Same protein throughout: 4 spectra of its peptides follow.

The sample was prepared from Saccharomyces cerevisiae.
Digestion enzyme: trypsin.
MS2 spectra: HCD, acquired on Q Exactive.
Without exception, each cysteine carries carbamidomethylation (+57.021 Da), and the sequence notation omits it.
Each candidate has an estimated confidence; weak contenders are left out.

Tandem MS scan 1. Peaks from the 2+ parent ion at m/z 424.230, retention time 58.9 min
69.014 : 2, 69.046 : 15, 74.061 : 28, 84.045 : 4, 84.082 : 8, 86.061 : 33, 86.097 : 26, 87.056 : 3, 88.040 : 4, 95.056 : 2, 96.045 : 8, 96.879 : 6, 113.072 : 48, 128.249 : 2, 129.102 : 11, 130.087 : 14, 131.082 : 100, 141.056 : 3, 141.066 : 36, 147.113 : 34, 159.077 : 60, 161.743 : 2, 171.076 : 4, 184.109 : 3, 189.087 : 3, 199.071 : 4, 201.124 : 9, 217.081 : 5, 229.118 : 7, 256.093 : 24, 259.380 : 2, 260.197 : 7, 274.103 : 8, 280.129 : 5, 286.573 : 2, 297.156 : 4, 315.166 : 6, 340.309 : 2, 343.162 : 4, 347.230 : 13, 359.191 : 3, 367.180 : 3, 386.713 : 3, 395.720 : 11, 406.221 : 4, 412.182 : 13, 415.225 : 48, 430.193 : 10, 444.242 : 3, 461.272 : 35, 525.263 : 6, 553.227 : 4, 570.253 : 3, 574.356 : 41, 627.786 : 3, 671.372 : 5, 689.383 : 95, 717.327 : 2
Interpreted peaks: 74.061 is imm(T), 84.082 is imm(K-NH3), 86.097 is imm(L/I), 87.056 is imm(N), 88.040 is imm(D), 129.102 is y_1-H2O, 130.087 is y_1-NH3, 131.082 is a_2, 141.066 is b_2-H2O, 147.113 is y_1, 159.077 is b_2, 189.087 is internal-TD-CO, 199.071 is internal-TD-H2O, 201.124 is internal-SI, 217.081 is internal-TD, 229.118 is internal-DL, 256.093 is b_3-H2O, 260.197 is y_2, 274.103 is b_3, 297.156 is internal-LNS-H2O, 315.166 is internal-LNS, 343.162 is internal-DLN, 347.230 is y_3, 386.713 is y_7-H2O²⁺, 395.720 is y_7²⁺, 415.225 is prec-H2O²⁺, 430.193 is internal-DLNS, 444.242 is y_4-NH3, 461.272 is y_4, 570.253 is b_6-H2O, 574.356 is y_5, 671.372 is y_6-H2O, 689.383 is y_6
Shortlist:
* GTDLNSIK	confident, 99%

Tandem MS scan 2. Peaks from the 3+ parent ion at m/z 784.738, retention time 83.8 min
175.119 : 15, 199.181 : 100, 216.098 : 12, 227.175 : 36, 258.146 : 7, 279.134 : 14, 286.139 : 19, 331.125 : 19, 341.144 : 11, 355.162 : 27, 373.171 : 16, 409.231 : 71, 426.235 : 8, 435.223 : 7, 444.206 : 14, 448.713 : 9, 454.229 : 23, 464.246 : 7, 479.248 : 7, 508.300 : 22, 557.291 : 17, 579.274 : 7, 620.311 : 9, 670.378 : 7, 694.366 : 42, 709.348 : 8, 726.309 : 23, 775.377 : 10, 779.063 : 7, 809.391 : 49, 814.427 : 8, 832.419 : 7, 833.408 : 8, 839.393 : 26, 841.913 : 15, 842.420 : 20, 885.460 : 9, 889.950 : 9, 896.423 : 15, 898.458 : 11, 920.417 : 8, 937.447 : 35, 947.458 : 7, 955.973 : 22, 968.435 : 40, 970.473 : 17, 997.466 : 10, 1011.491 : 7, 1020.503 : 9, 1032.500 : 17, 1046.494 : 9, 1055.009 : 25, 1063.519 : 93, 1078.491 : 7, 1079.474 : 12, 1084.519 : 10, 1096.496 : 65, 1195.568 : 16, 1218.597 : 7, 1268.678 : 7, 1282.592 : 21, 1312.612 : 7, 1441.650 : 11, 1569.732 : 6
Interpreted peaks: 175.119 is y_1, 199.181 is a_2, 216.098 is internal-SQ, 227.175 is b_2, 258.146 is internal-KE, 286.139 is internal-GEV, 331.125 is internal-SQD, 409.231 is y_3, 444.206 is internal-ISQD, 508.300 is y_4, 557.291 is b_5, 620.311 is y_5-NH3, 670.378 is b_6, 694.366 is y_6, 709.348 is y_18³⁺, 779.063 is prec-NH3³⁺, 809.391 is y_7, 833.408 is y_14-NH3²⁺, 841.913 is y_14²⁺, 842.420 is y_14²⁺ M+1, 889.950 is y_15-NH3²⁺, 898.458 is y_15²⁺, 920.417 is y_8-NH3, 937.447 is y_8, 947.458 is y_16-NH3²⁺, 955.973 is y_16²⁺, 1011.491 is y_17-NH3²⁺, 1055.009 is y_18-NH3²⁺, 1063.519 is y_18²⁺, 1084.519 is y_9, 1268.678 is b_11, 1312.612 is y_11, 1441.650 is y_12, 1569.732 is y_13
Shortlist:
* LISQDILKENNFQDGEVPHR	confident, 99%

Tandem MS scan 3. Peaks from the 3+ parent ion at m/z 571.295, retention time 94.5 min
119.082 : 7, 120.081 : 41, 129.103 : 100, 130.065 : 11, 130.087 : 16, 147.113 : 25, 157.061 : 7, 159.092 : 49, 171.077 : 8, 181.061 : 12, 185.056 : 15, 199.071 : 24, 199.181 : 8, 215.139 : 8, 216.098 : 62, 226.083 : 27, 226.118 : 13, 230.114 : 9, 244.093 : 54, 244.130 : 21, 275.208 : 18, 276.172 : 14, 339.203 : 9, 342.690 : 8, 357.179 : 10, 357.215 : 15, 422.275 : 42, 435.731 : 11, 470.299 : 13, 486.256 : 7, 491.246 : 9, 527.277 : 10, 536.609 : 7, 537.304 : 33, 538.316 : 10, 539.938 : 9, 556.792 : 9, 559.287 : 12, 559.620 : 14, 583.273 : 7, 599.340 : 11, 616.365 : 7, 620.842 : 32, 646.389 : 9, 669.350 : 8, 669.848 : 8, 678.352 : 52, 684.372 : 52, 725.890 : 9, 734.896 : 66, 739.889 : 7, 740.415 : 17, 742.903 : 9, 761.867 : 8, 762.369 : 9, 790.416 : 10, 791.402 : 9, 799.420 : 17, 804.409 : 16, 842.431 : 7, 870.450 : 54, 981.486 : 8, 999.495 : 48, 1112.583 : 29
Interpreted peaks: 120.081 is imm(F), 129.103 is y_1-H2O, 130.087 is y_1-NH3, 147.113 is y_1, 159.092 is imm(W), 216.098 is a_2, 226.083 is b_2-H2O, 244.093 is b_2, 244.130 is internal-DK, 275.208 is y_2, 276.172 is internal-FK, 342.690 is y_5²⁺, 357.179 is b_3, 357.215 is internal-IDK, 422.275 is y_3, 435.731 is y_6²⁺, 470.299 is internal-IDKI, 486.256 is internal-EIDK, 491.246 is y_7-H2O²⁺, 537.304 is y_4, 556.792 is y_8²⁺, 583.273 is b_5-NH3, 620.842 is y_9²⁺, 669.350 is y_10-H2O²⁺, 669.848 is y_10-NH3²⁺, 678.352 is y_10²⁺, 684.372 is y_5, 725.890 is y_11-H2O²⁺, 734.896 is y_11²⁺, 790.416 is y_12-H2O²⁺, 799.420 is y_12²⁺, 842.431 is b_7, 870.450 is y_6, 981.486 is y_7-H2O, 999.495 is y_7, 1112.583 is y_8
Shortlist:
* NEIDKIEWFDFKK	confident, 99%

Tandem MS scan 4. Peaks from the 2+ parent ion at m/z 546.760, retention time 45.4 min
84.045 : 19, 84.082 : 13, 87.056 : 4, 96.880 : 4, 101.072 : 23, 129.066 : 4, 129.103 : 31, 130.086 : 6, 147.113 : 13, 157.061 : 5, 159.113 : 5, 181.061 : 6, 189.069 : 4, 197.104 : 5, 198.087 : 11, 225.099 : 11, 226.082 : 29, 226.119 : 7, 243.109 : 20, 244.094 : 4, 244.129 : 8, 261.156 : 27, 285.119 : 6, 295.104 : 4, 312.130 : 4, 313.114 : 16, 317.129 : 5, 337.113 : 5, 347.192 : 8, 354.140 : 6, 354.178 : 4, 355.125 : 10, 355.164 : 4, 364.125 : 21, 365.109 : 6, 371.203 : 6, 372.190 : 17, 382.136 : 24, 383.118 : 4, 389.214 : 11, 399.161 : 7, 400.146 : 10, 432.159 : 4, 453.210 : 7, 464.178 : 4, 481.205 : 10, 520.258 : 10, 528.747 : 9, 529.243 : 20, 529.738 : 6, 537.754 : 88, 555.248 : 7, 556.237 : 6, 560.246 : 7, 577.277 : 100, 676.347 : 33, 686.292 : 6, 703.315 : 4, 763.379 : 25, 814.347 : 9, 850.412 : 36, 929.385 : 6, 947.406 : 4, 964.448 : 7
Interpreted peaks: 84.045 is imm(Q-NH3), 84.082 is imm(K-NH3), 87.056 is imm(N), 101.072 is a_1, 129.103 is y_1-H2O, 130.086 is y_1-NH3, 147.113 is y_1, 189.069 is internal-GM, 225.099 is b_2-H2O, 226.082 is b_2-NH3, 243.109 is b_2, 244.129 is y_2-NH3, 261.156 is y_2, 312.130 is b_3-H2O, 313.114 is b_3-NH3, 317.129 is internal-GMQ, 371.203 is y_3-H2O, 372.190 is y_3-NH3, 389.214 is y_3, 399.161 is b_4-H2O, 400.146 is b_4-NH3, 520.258 is y_4, 537.754 is prec-H2O²⁺, 555.248 is b_6-H2O, 556.237 is b_6-NH3, 560.246 is y_5-NH3, 577.277 is y_5, 676.347 is y_6, 686.292 is b_7-H2O, 763.379 is y_7, 814.347 is b_8-H2O, 850.412 is y_8, 929.385 is b_9-NH3, 964.448 is y_9
Shortlist:
* QNSSVGMQNK	confident, 99%

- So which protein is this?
  m7GpppN-mRNA hydrolase (DCP2, P53550).

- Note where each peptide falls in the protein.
  NEIDKIEWFDFKK (197-209), GTDLNSIK (470-477), QNSSVGMQNK (605-614), LISQDILKENNFQDGEVPHR (654-673).

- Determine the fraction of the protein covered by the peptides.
  5% of the protein: 51 of 970 residues.